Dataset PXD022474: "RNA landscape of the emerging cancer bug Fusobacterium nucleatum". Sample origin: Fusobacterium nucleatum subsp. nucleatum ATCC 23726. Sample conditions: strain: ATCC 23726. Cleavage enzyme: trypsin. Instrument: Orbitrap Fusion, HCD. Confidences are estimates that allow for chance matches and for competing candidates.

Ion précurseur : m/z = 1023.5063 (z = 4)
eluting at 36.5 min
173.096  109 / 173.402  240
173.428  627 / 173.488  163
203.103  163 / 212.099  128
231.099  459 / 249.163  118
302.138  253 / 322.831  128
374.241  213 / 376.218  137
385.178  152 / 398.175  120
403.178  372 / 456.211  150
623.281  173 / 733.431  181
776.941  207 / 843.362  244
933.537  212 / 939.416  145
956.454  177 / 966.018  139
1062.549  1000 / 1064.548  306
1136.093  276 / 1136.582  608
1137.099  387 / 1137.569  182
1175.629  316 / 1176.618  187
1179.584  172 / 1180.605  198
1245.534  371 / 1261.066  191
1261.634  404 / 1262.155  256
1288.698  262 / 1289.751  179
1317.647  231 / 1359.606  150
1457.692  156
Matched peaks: 203.103: a2, 231.099: b2, 302.138: b3, 385.178: b4-H2O, 403.178: b4, 456.211: int. PETQ, 1062.549: y10, 1136.093: y21(2+), 1175.629: y11, 1179.584: y22(2+), 1245.534: b12, 1288.698: y12, 1317.647: y24(2+), 1457.692: b14
Interpretation: TEATPETQGSNELVIYSPNADDEVNKIIPAFEEATGIK - 0.90
Modified residues: none
Chemical formula: C178H280N44O66
Calculated mass: 4089.9906 Da
Explained intensity: 40%
Bond coverage: 10 of 37
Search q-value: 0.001
Protein match: ABC transporter, solute-binding protein (HMPREF0397_0709, D5RBX4)
Residues: 28-65
Protein's organism: Fusobacterium nucleatum